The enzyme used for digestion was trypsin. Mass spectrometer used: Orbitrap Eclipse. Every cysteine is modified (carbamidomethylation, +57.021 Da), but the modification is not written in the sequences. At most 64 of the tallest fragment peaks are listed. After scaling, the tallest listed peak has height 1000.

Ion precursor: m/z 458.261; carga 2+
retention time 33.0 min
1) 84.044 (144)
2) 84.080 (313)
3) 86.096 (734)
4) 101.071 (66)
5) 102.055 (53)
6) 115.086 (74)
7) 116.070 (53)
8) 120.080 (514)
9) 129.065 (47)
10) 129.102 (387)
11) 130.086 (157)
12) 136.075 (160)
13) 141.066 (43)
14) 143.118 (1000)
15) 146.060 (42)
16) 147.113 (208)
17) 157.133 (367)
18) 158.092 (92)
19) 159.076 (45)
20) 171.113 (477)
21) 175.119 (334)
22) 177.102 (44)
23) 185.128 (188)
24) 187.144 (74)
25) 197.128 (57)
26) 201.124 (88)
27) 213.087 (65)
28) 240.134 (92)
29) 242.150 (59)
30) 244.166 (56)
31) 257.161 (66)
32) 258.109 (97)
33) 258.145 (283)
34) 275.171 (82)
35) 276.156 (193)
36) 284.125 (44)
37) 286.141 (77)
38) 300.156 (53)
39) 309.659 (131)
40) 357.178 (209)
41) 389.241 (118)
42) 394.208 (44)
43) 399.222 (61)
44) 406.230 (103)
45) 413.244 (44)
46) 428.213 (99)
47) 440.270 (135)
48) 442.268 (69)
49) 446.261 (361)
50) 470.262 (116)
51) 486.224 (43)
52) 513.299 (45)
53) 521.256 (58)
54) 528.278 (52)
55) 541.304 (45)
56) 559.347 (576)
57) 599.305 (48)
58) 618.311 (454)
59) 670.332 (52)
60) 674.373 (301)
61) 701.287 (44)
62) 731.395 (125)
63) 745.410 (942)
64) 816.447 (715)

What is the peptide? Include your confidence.
VAADIGLEK
Match probability: 0.99

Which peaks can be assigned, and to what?
147.113 [y1 +K] | 276.156 [y2 +E] | 389.241 [y3 +L] | 446.261 [y4 +G] | 559.347 [y5 +I] | 674.373 [y6 +D] | 745.410 [y7 +A] | 816.447 [y8 +A] | 171.113 [b2 +VA] | 242.150 [b3 +A] | 357.178 [b4 +D] | 470.262 [b5 +I] | 129.102 [y1-H2O] | 130.086 [y1-NH3] | 258.145 [y2-H2O] | 143.118 [a2] | 442.268 [a5] | 258.109 [internal AAD] | 286.141 [internal DIG] | 300.156 [internal ADI] | 399.222 [internal DIGL] | 84.044 [imm E-H2O] | 84.080 [imm K-NH3] | 86.096 [imm L/I] | 102.055 [imm E]